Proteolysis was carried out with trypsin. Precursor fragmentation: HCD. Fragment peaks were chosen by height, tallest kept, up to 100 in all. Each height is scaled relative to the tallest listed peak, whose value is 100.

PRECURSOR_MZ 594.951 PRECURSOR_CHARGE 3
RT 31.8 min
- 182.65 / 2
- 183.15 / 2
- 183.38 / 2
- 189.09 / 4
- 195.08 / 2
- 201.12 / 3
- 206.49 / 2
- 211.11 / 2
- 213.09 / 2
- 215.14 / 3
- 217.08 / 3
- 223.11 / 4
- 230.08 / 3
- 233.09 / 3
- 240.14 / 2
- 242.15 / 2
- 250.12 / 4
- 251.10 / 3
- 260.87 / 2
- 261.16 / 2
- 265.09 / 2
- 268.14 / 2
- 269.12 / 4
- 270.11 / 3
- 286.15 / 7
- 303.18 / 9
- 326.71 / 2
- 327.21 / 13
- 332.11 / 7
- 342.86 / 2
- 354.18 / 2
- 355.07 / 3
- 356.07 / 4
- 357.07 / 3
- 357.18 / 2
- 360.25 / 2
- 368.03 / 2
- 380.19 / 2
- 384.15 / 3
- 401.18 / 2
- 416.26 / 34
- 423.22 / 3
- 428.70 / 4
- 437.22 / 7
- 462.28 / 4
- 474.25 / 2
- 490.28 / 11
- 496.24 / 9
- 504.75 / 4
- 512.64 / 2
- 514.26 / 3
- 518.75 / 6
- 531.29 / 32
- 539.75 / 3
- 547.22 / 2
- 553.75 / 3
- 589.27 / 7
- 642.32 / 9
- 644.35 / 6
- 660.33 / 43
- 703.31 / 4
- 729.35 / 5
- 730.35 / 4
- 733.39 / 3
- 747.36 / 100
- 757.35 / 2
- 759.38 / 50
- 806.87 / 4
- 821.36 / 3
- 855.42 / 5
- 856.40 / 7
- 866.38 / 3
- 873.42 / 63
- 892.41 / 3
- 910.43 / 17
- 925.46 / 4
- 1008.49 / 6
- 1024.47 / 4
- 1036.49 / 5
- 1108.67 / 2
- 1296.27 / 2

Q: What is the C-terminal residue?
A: Arginine [R].

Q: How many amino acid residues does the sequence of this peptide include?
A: It has 15 residues.

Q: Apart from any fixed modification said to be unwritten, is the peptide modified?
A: No, nothing to report.

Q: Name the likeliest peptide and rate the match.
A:
1. AVRYPGDNYSEDLQR (confidence 99%)

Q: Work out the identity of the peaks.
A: 747.36 y6, 873.42 b8, 759.38 b7, 660.33 y5, 416.26 y3, 531.29 y4, 910.43 y7, 327.21 b3, 490.28 b4, 303.18 y2, 642.32 y5-H2O, 589.27 prec-NH3+++, 286.15 y2-NH3, 332.11 SED internal, 437.22 b8++, 1008.49 a9, 518.75 b9++, 644.35 b6, 1036.49 b9, 855.42 b8-H2O, 729.35 y6-H2O, 223.11 YS-CO internal, 428.70 b8-NH3++, 189.09 SE-CO internal, 806.87 y13++, 1024.47 y8, 462.28 a4, 270.11 PGD internal, 384.15 PGDN internal, 217.08 SE internal, 230.08 DN internal, 892.41 y7-H2O, 514.26 y4-NH3, 553.75 b10-NH3++, 251.10 YS internal, 233.09 YS-H2O internal, 474.25 RYPG internal, 547.22 PGDNY internal, 380.19 b7++, 242.15 LQ internal, 357.18 DLQ internal